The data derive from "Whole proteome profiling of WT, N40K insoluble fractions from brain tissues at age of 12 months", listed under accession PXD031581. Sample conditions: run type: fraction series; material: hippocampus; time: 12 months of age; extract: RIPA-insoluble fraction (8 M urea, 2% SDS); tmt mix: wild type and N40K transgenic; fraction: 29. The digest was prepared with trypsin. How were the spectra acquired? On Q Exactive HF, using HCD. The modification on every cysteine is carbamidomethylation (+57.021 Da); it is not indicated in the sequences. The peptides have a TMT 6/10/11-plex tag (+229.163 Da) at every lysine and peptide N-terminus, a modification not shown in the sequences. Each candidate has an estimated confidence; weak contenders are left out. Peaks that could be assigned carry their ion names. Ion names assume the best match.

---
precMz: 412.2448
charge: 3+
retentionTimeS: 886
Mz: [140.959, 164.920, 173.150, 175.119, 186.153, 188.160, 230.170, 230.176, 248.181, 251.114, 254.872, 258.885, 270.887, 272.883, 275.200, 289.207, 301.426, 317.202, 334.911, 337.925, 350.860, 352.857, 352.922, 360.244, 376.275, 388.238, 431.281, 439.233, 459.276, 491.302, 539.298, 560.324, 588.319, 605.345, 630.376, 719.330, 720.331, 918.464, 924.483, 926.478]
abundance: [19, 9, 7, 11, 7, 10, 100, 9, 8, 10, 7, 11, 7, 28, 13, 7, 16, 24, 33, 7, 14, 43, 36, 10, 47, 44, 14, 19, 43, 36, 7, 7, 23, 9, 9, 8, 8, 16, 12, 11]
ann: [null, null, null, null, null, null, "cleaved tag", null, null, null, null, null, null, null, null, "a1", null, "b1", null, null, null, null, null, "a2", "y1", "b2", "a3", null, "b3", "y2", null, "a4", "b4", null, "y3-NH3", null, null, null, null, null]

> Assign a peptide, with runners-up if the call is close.
* SAAERDK (prob. 0.99)

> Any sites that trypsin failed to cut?
missed=1; after R5.

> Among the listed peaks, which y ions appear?
y1 and y2.